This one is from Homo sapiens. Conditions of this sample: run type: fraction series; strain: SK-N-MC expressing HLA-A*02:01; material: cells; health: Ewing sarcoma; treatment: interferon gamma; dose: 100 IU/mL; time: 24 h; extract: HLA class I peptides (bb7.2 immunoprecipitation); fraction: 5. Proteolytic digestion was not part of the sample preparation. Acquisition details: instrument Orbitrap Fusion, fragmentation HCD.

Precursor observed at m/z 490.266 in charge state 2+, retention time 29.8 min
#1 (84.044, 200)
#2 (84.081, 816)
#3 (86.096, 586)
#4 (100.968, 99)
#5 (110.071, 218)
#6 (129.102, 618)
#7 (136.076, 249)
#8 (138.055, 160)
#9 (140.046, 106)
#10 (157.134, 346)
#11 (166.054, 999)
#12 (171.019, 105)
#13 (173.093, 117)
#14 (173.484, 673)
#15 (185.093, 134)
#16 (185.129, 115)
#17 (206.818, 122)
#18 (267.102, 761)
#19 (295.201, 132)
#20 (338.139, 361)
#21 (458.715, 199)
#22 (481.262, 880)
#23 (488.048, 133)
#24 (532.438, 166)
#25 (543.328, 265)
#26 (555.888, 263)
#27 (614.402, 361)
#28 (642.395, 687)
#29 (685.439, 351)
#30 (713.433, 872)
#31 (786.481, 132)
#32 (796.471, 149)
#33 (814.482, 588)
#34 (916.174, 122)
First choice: RLATTVATM[+15.9949] [0.99]
Elemental formula: C40H74N12O14S; Monoisotopic mass: 978.5168 Da; Explained intensity: 63%; Bond coverage: 4 of 8; Measured neutral mass: 978.517 Da
Labelled peaks: 86.10 [immonium L/I]; 157.13 [internal LA-28]; 166.05 [y1]; 173.09 [internal AT]; 185.13 [internal LA]; 267.10 [y2]; 338.14 [y3]; 481.26 [p-18(2+)]; 543.33 [b5]; 614.40 [a6]; 642.40 [b6]; 685.44 [a7]; 713.43 [b7]; 786.48 [a8]; 796.47 [b8-18]; 814.48 [b8]